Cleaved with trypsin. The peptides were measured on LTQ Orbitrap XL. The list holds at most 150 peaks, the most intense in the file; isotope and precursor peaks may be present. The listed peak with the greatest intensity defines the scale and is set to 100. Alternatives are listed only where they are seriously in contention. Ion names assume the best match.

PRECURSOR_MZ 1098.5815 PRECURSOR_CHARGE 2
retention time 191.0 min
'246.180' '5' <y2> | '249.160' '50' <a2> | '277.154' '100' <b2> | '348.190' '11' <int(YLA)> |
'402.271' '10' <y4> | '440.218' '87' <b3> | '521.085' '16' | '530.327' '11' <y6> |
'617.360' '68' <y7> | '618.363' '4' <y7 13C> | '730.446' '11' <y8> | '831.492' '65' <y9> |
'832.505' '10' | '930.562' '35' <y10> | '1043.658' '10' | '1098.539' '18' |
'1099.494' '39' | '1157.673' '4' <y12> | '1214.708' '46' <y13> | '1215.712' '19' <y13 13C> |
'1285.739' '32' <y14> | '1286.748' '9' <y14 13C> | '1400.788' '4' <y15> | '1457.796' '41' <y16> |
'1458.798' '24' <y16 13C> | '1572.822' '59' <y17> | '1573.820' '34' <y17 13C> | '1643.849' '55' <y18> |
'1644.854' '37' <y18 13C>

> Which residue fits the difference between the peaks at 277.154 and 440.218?
Observed difference: 163.064. Matching residue: tyrosine (Y). Residue mass: 163.063.

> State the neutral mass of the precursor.
The expression (m/z − 1.00728) × 2 evaluates to 2195.148 Da.

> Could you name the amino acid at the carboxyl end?
K = lysine.

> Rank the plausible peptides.
1. LYYLADGDAGNLVTISGAGVVK [very strong]